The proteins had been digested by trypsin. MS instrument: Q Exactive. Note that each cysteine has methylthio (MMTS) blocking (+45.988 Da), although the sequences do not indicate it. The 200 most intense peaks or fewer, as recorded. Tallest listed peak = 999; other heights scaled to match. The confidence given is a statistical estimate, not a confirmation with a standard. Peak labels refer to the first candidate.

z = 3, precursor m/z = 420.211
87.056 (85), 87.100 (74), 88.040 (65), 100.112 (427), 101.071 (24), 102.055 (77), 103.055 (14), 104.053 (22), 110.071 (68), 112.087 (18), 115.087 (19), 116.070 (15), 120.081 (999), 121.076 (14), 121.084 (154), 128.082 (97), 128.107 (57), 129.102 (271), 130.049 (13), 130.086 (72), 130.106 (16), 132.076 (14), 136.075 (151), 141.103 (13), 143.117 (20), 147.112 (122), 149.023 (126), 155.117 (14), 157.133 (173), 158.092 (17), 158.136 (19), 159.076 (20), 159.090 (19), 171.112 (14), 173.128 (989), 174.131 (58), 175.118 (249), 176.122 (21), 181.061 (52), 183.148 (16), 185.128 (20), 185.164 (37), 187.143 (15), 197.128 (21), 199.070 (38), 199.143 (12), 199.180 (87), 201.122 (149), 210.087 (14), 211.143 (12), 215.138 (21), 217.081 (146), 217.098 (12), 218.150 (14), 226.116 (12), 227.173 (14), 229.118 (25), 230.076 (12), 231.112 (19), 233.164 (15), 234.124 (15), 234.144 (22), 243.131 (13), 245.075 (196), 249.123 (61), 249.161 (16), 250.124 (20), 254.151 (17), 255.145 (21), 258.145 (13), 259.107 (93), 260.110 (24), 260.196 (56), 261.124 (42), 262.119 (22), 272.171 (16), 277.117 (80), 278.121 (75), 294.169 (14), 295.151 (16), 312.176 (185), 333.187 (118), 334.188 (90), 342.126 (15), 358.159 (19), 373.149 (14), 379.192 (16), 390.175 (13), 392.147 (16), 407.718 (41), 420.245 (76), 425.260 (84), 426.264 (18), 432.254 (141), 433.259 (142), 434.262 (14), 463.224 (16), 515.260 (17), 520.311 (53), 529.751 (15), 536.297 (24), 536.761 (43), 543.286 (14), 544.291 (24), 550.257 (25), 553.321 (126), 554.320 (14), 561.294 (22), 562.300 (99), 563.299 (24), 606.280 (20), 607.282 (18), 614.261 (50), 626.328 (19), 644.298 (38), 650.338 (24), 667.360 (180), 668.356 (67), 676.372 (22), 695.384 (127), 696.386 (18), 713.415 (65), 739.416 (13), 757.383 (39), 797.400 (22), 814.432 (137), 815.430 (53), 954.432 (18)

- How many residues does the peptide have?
  It contains 10 residues.

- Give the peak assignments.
  175.118  y1
312.176  y2
425.260  y3
553.321  y4
667.360  y5
814.432  y6
407.718  y6++
529.751  y8++
201.122  b2
158.092  y1-NH3
295.151  y2-NH3
536.297  y4-NH3
650.338  y5-NH3
797.400  y6-NH3
173.128  a2
217.081  internal DE-CO
229.118  internal LD
234.124  internal FN-CO
245.075  internal DE
249.123  internal EF-CO
259.107  internal EF-H2O
262.119  internal FN
277.117  internal EF
358.159  internal LDE
390.175  internal FNQ
392.147  internal DEF
87.056  imm N
88.040  imm D
101.071  imm Q
102.055  imm E
110.071  imm H
112.087  imm R-NH3
120.081  imm F
121.084  imm F isotope
174.131  a2 isotope
176.122  y1 isotope
250.124  internal EF-CO isotope
260.110  internal EF-H2O isotope
426.264  y3 isotope
554.320  y4 isotope
815.430  y6 isotope

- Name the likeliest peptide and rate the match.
  #1 SLDEFNQIHR (secure)

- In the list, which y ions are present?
  y1, y2, y3, y4, y5, y6 and y8.

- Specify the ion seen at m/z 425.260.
  The peak at m/z 425.260 is y3: the last 3 residues (IHR), charge 1+.

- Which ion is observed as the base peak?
  m/z 120.081 is identified as imm F, representing the immonium ion of phenylalanine.

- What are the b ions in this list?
  b2.